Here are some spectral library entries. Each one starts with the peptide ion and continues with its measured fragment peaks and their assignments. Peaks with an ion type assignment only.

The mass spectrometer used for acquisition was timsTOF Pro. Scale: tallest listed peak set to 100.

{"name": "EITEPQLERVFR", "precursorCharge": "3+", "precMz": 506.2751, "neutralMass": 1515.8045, "peak_mz": [215.140, 225.121, 305.158, 326.166, 337.148, 355.161, 399.233, 410.245, 421.254, 465.760, 468.245, 474.272, 514.289, 514.791, 522.799, 560.336, 578.318, 587.321, 637.846, 689.370, 694.389, 802.457, 1027.572], "relInt": [3, 3, 2, 5, 2, 2, 2, 4, 2, 3, 3, 8, 13, 14, 100, 6, 8, 14, 70, 5, 2, 11, 2], "annotation": ["a2", "b2-H2O", "y2-NH3", "b3-H2O", "int EPQ-H2O", "int EPQ", "int LER", "y6++", "y3", "y7-NH3++", "int EPQL", "y7++", "y8-NH3++", "y8-NH3++ iso1", "y8++", "y4-NH3", "y9-H2O++", "y9++", "y10++", "y5-NH3", "y11++", "y6-NH3", "y8-NH3"]}
Reliability: 0.99

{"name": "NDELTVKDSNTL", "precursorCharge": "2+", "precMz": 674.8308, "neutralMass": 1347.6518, "peak_mz": [230.079, 329.185, 342.093, 359.120, 418.156, 531.242, 550.247, 573.253, 609.291, 677.348, 776.414, 859.450, 877.464], "relInt": [15, 9, 10, 100, 21, 9, 12, 25, 20, 38, 19, 10, 44], "annotation": ["b2", "y3-H2O", "b3-NH3", "b3", "int DSNT", "y5-H2O", "b10-NH3++", "b5", "b11++", "y6", "y7", "y8-H2O", "y8"]}
Reliability: 0.99